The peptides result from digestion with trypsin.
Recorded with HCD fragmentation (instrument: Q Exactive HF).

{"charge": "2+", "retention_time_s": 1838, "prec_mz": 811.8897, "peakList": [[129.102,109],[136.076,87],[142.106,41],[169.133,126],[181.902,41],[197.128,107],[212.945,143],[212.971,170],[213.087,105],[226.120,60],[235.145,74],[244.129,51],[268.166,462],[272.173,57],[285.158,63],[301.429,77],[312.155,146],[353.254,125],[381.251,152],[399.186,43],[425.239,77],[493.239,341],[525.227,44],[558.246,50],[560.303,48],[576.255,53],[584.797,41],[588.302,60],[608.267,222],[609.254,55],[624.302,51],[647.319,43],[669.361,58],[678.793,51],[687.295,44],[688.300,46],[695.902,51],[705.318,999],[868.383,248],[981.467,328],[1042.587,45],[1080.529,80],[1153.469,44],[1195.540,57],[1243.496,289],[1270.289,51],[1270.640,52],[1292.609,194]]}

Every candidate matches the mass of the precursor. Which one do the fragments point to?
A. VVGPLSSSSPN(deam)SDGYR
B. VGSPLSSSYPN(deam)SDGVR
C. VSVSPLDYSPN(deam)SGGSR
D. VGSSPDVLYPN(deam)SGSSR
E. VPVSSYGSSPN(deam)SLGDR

Option D: VGSSPDVLYPN(deam)SGSSR. Matched b and y fragment ions: 0 for A, 1 for B, 0 for C, 9 for D and 1 for E.

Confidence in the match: 0.98
Assigned peaks:
129.102 → a2+
136.076 → imm(Y)
213.087 → internal-PD
226.120 → b3-H2O+
244.129 → b3+
312.155 → internal-PDV
399.186 → internal-SPDV
425.239 → internal-PDVL
493.239 → y5+
525.227 → b6-H2O+
588.302 → internal-PDVLY
608.267 → y6+
624.302 → b7-H2O+
687.295 → y7-H2O+
688.300 → y7-NH3+
705.318 → y7+
868.383 → y8+
981.467 → y9+
1080.529 → y10+
1195.540 → y11+
1292.609 → y12+